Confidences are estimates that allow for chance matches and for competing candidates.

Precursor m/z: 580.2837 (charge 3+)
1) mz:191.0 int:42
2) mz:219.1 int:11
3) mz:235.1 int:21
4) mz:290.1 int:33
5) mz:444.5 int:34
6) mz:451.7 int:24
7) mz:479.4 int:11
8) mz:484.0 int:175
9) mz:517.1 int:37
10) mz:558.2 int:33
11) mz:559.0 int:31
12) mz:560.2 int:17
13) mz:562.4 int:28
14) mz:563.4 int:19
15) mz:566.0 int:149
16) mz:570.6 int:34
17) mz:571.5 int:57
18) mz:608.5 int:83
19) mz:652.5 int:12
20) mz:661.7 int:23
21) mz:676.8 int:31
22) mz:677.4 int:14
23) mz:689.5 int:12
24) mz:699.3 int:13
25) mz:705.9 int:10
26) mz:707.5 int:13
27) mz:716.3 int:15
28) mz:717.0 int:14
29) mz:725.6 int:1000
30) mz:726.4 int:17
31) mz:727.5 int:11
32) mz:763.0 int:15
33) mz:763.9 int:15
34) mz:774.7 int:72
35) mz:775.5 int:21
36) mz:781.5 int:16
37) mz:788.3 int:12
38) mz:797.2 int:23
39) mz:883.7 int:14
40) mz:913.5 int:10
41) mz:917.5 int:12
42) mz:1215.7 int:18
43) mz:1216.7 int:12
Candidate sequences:
1) [Carbamyl]-FVPHPFTSGERMYK, 85%
Modified residues: carbamylation on the N-terminus
Molecular formula: C80H115N21O21S
Precursor error: -0.3 ppm
Backbone bonds with an ion: 5 of 13
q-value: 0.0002
Protein: Surfactin synthase subunit 1 (srfAA, P27206)
Position in protein: 1869-1882
Ions assigned:
mz,ion
608.5,y10++
676.8,y11++ +H
451.7,y11+++
725.6,y12++ +P
484.0,y12+++
774.7,y13++ +V
517.1,y13+++
191.0,b1 +[Carbamyl]-F
290.1,b2 +V
797.2,b13++

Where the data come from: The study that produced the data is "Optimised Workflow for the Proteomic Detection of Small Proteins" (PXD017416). Sample species: Bacillus subtilis subsp. subtilis str. 168. Conditions of this sample: strain: 168 trp+; material: cells; extract: Lys-C digest; method: LTQ Orbitrap Elite, CID. Precursor fragmentation: CID. Fragment m/z values are accurate only to about 0.5.